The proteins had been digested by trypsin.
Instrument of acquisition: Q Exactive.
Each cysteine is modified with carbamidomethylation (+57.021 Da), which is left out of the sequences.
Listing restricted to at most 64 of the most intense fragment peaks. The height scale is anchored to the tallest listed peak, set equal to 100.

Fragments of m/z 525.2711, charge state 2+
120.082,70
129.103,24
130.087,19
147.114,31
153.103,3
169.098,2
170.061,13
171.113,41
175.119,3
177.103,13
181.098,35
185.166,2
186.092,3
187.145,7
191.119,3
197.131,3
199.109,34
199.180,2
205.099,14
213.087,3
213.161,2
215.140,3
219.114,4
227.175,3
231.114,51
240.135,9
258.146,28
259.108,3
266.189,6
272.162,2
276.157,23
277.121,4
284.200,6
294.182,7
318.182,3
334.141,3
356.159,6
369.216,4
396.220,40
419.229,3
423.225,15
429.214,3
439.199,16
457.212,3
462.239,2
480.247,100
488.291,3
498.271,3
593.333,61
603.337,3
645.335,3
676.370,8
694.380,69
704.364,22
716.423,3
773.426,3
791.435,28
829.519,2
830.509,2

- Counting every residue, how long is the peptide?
  9 residues.

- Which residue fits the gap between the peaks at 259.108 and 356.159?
  Gap 97.051: proline (P), residue mass 97.053.

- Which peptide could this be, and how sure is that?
  (pyro)-QFPTIGFEK
Confidence: 99%

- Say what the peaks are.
  147.114 y1 +K, 276.157 y2 +E, 423.225 y3 +F, 480.247 y4 +G, 593.333 y5 +I, 694.380 y6 +T, 791.435 y7 +P, 396.220 y7++, 259.108 b2 +(pyro)-QF, 356.159 b3 +P, 457.212 b4 +T, 129.103 y1-H2O, 130.087 y1-NH3, 258.146 y2-H2O, 462.239 y4-H2O, 676.370 y6-H2O, 773.426 y7-H2O, 439.199 b4-H2O, 231.114 a2, 429.214 a4, 171.113 IG internal, 177.103 GF-CO internal, 181.098 PT-H2O internal, 187.145 TI-CO internal, 197.131 TI-H2O internal, 199.109 PT internal, 205.099 GF internal, 215.140 TI internal, 272.162 TIG internal, 277.121 FE internal, 318.182 IGF internal, 334.141 GFE internal, 369.216 PTIG internal, 419.229 TIGF internal, 120.082 immonium F

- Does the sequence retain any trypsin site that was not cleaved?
  Missed sites: 0.